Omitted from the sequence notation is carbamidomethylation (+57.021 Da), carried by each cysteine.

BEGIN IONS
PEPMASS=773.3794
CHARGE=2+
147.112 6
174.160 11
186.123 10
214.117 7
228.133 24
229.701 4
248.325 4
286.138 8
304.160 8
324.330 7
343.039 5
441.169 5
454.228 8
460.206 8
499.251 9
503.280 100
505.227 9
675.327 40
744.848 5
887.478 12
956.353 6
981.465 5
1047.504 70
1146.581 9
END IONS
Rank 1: GDINVCLVGDPSTAK [near certain]
Formula: C64H108N18O24S; Protein match: DNA replication licensing factor mcm-6 (mcm-6, P34647); Taxon: Caenorhabditis elegans; Precursor neutral mass: 1544.744 Da; Order not fixed by the main ion series: G1-I3, L7-V8, G9-D10, P11-A14
Ion assignments: y1 at 147.112, internal-NV-CO at 186.123, internal-NV at 214.117, internal-IN at 228.133, b3 at 286.138, b5 at 499.251, y5 at 503.280, y7 at 675.327, y9 at 887.478, y10 at 1047.504, y11 at 1146.581

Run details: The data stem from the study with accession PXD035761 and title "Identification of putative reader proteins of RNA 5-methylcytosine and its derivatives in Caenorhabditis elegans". Taxonomy: Caenorhabditis elegans. Protein digestion was performed with trypsin. These spectra were measured on Q Exactive. Charge deconvolution was applied to those fragments whose charge was readable.